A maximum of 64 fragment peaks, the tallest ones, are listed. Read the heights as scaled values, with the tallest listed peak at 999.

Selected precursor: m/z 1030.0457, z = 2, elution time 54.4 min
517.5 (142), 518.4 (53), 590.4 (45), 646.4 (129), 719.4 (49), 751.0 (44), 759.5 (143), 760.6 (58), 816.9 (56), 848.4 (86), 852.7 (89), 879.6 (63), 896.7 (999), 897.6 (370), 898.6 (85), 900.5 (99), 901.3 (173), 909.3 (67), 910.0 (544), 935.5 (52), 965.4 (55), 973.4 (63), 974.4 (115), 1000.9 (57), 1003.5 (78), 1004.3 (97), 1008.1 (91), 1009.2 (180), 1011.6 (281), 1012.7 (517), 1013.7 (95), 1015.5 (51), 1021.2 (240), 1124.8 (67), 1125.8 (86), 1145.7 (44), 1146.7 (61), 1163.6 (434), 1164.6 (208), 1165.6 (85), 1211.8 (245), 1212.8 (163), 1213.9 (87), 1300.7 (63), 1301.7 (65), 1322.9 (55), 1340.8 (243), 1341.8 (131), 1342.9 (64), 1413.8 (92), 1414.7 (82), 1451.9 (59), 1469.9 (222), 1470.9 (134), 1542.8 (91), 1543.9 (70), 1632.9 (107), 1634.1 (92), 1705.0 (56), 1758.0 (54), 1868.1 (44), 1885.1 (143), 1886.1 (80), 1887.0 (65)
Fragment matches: y7 at 896.7; b10 at 1163.6; y7 13C at 897.6; y8 at 1011.6; y10 at 1211.8; y11 at 1340.8; precursor-H2O²⁺ at 1021.2; y12 at 1469.9; b10 13C at 1164.6; y10 13C at 1212.8; b16 at 1885.1; y6 at 759.5; y4 at 517.5; y12 13C at 1470.9; y11 13C at 1341.8; y5 at 646.4; y13 at 1632.9; y13 13C at 1634.1; b12 at 1413.8; b13 at 1542.8; y14²⁺ at 852.7; b7 at 848.4; b12 13C at 1414.7; b16 13C at 1886.1; b13 13C at 1543.9; y9 at 1124.8; b11 13C at 1301.7; y7-NH3 at 879.6; b11 at 1300.7; b10-NH3 at 1146.7; y12-H2O at 1451.9; y6 13C at 760.6; y13²⁺ at 816.9; y11-H2O at 1322.9; y4 13C at 518.4; b8 at 935.5; b6 at 719.4; b5 at 590.4; b10-H2O at 1145.7; b16-NH3 at 1868.1
Sequences that fit: {"IKNAYEESLDHLETLKR": 0.99}
PTMs: none | Chemical formula: C90H147N25O30 | Calculated mass: 2058.0746 Da | Share of listed intensity explained: 67% | Protein match: Myosin-1 (Myh1, Q5SX40) | Position in protein: 1491-1507 | Species: Mus musculus

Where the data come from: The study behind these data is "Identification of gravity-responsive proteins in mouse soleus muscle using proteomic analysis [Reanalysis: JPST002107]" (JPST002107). The sample was obtained from Mus musculus. Enzyme used for proteolysis: trypsin. Mass spectrometer LTQ Orbitrap Elite, fragmentation CID. Fragment masses are of low resolution, good to about 0.5 m/z.